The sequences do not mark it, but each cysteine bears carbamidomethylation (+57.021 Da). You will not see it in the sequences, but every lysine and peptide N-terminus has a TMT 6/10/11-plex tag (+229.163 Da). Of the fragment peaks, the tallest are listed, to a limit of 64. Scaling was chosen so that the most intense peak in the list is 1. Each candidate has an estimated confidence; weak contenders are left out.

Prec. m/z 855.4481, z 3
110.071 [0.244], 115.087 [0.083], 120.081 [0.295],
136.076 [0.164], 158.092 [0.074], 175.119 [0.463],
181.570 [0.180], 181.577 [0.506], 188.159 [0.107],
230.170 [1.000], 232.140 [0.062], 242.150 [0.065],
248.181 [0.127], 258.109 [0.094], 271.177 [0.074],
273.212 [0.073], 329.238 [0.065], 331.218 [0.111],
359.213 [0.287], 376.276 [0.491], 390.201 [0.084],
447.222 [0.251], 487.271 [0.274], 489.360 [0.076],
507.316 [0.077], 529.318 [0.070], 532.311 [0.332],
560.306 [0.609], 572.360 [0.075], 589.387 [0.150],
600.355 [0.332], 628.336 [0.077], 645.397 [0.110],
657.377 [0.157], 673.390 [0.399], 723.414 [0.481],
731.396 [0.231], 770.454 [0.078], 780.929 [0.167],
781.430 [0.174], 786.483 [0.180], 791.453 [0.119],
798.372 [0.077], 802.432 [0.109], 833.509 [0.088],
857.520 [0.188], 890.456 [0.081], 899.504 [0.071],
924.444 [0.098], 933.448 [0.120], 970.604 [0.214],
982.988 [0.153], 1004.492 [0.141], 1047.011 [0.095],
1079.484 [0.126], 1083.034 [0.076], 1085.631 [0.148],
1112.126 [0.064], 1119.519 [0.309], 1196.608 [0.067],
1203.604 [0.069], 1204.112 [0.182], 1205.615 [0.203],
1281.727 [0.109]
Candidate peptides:
1. EQLMASDDFGRDLASVQALLR (99%)
Modified residues: only the fixed ones
Formula: C107[13C]4H183N30[15N]O36S
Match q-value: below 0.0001
Source protein: Spectrin alpha chain, non-erythrocytic 1 (Sptan1, P16546)
Location: 275-295
Measured neutral mass: 2563.322 Da
Residues whose order the peaks leave open: S6-D7, F9-R11, A18-L20
Interpreted peaks:
110.071 [0.244] <?>, 115.087 [0.083] <?>, 120.081 [0.295] <immonium F>,
136.076 [0.164] <?>, 158.092 [0.074] <y1-NH3>, 175.119 [0.463] <y1>,
181.570 [0.180] <?>, 181.577 [0.506] <?>, 188.159 [0.107] <?>,
230.170 [1.000] <intact tag>, 232.140 [0.062] <?>, 242.150 [0.065] <?>,
248.181 [0.127] <?>, 258.109 [0.094] <?>, 271.177 [0.074] <y2-NH3>,
273.212 [0.073] <?>, 329.238 [0.065] <?>, 331.218 [0.111] <a1>,
359.213 [0.287] <b1>, 376.276 [0.491] <?>, 390.201 [0.084] <?>,
447.222 [0.251] <?>, 487.271 [0.274] <b2>, 489.360 [0.076] <?>,
507.316 [0.077] <?>, 529.318 [0.070] <?>, 532.311 [0.332] <?>,
560.306 [0.609] <?>, 572.360 [0.075] <a3>, 589.387 [0.150] <?>,
600.355 [0.332] <b3>, 628.336 [0.077] <?>, 645.397 [0.110] <?>,
657.377 [0.157] <?>, 673.390 [0.399] <?>, 723.414 [0.481] <y13^2+>,
731.396 [0.231] <b4>, 770.454 [0.078] <?>, 780.929 [0.167] <y14^2+>,
781.430 [0.174] <y14^2+ iso1>, 786.483 [0.180] <y7>, 791.453 [0.119] <?>,
798.372 [0.077] <?>, 802.432 [0.109] <b5>, 833.509 [0.088] <?>,
857.520 [0.188] <y8>, 890.456 [0.081] <?>, 899.504 [0.071] <?>,
924.444 [0.098] <b15-H2O^2+>, 933.448 [0.120] <b15^2+>, 970.604 [0.214] <y9>,
982.988 [0.153] <b16^2+>, 1004.492 [0.141] <b7>, 1047.011 [0.095] <b17^2+>,
1079.484 [0.126] <?>, 1083.034 [0.076] <?>, 1085.631 [0.148] <y10>,
1112.126 [0.064] <?>, 1119.519 [0.309] <b8>, 1196.608 [0.067] <?>,
1203.604 [0.069] <?>, 1204.112 [0.182] <?>, 1205.615 [0.203] <?>,
1281.727 [0.109] <y12-NH3>

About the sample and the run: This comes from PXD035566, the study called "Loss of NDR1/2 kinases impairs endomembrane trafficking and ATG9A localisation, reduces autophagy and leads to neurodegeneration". Sample origin: Mus musculus. Sample details: strain: C57BL/6J background; material: hippocampus; time: postnatal day 20; extract: total proteome (phospho-enrichment flow-through), high-pH reversed-phase fraction; tmt mix: 5 control and 5 Ndr1/2 double knockout hippocampi; fraction: high-pH fraction 4. Protease for the digest: trypsin. Setup: Orbitrap Eclipse, HCD.